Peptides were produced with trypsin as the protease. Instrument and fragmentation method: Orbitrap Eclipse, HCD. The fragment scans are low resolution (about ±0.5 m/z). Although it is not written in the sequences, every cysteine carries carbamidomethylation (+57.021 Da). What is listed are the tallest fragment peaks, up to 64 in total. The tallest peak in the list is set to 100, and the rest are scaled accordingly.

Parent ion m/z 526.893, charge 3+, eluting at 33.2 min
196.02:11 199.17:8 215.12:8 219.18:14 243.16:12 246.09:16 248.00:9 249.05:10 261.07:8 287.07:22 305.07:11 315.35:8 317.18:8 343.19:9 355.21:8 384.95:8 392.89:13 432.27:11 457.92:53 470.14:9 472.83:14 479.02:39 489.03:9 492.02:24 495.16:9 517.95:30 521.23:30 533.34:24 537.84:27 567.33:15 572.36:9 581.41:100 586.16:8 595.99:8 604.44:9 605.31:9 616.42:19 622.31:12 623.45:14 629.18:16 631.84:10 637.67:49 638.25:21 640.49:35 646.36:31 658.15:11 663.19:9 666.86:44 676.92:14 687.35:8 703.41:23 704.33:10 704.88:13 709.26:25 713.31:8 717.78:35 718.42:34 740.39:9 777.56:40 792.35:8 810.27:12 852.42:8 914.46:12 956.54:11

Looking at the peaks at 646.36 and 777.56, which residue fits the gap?
The residue matching the gap of 131.20 is methionine (M), residue mass 131.04.

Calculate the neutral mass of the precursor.
1577.657 Da, where the mass equals 3 times (m/z − 1.00728).

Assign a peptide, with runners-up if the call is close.
GSCLSCHMLTCPR
ID confidence: 0.99

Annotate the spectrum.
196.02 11 ?
199.17 8 ?
215.12 8 ?
219.18 14 ?
243.16 12 ?
246.09 16 ?
248.00 9 ?
249.05 10 ?
261.07 8 ?
287.07 22 b3-H2O
305.07 11 b3
315.35 8 ?
317.18 8 ?
343.19 9 ?
355.21 8 ?
384.95 8 ?
392.89 13 b7-H2O++
432.27 11 y3
457.92 53 y7++
470.14 9 ?
472.83 14 ?
479.02 39 y11+++
489.03 9 ?
492.02 24 ?
495.16 9 ?
517.95 30 ?
521.23 30 prec-H2O+++
533.34 24 y4
537.84 27 y8++
567.33 15 ?
572.36 9 ?
581.41 100 y9++
586.16 8 ?
595.99 8 ?
604.44 9 ?
605.31 9 ?
616.42 19 ?
622.31 12 ?
623.45 14 ?
629.18 16 ?
631.84 10 ?
637.67 49 y10++
638.25 21 ?
640.49 35 ?
646.36 31 y5
658.15 11 ?
663.19 9 ?
666.86 44 ?
676.92 14 ?
687.35 8 ?
703.41 23 ?
704.33 10 ?
704.88 13 ?
709.26 25 ?
713.31 8 ?
717.78 35 y11++
718.42 34 ?
740.39 9 ?
777.56 40 y6
792.35 8 ?
810.27 12 ?
852.42 8 ?
914.46 12 y7
956.54 11 ?

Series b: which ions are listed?
b3.

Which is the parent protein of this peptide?
DNA-directed RNA polymerase I subunit RPA1 (Polr1a, O35134), residues 102 to 114 (other genes whose proteins hold it: 1).